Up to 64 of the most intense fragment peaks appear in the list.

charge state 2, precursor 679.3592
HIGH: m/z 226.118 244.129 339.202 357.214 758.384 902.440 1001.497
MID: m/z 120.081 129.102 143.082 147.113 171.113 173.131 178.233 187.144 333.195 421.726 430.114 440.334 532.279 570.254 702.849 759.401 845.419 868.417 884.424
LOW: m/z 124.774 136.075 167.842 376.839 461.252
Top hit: (carb)-VTIVGSPEAQWK (0.85) / none of these (0.15)
Elemental formula: C61H96N16O19 | Precursor mass error: +0.1 ppm | Intensity explained: 79% | Bond coverage: 10 of 11 | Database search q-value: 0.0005 | Measured neutral mass: 1356.704 Da
Explained peaks: 147.11: y1; 333.20: y2; 461.25: y3; 532.28: y4; 758.38: y6; 845.42: y7; 902.44: y8; 1001.50: y9; 143.08: b1; 244.13: b2; 357.21: b3; 129.10: y1-H2O; 884.42: y8-H2O; 226.12: b2-H2O; 339.20: b3-H2O

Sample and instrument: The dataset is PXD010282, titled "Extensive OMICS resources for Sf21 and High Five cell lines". Organisms in this study: Spodoptera frugiperda and Trichoplusia ni. Sample conditions: strain: High Five; material: cells; extract: tryptic peptides, high pH reversed-phase prefractionated; method: MaxQuant Andromeda peak list, HCD FTMS. Proteins were proteolysed with trypsin. The software merged each recognised isotope cluster into one peak at charge 1.